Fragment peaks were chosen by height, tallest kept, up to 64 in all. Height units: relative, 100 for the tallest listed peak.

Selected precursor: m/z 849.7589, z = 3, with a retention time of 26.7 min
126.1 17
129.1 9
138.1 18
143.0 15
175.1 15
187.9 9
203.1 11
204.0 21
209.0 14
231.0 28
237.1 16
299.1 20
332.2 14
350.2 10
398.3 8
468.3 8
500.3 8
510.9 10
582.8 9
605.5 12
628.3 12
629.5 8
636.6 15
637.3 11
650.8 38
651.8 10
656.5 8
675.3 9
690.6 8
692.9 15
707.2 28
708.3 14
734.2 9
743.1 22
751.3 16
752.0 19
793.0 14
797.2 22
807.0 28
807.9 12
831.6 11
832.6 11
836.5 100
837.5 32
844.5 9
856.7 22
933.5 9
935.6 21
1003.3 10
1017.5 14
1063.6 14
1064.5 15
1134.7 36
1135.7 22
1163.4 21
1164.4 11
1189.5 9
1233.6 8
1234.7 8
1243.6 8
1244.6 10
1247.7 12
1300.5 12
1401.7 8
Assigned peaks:
129.1	a1
175.1	y1
237.1	b2-NH3
299.1	b5++
468.3	b4
650.8	b10++
692.9	y13++
707.2	b11++
743.1	b12++
807.0	b13++
836.5	y8
837.5	y8 M+1
856.7	b14++
935.6	y9
1063.6	y10
1134.7	y11
1135.7	y11 M+1
1163.4	b9
1164.4	b9 M+1
1247.7	y12
1300.5	b10
Top candidate: RPVDEYENC(+57.02)HLAQVPSHAVVAR
Confidence in the match: high, 90%
Mods: carbamidomethylation on C9
Explained intensity: 49%
Observed mass: 2546.255 Da
Order not shown by the fragments: R1-D4, Y6-C9, P15-A21

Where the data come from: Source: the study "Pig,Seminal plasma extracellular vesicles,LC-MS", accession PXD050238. The sample was obtained from Sus scrofa domesticus. Recorded for this sample: strain: Yorkshire; material: seminal plasma extracellular vesicles; extract: ultracentrifugation-isolated vesicles, urea lysis, FASP trypsin digest. Enzyme used for proteolysis: trypsin. Fragmentation was carried out by HCD, with Orbitrap Fusion as the instrument. Fragments were measured at unit resolution, so match them within 0.5 m/z.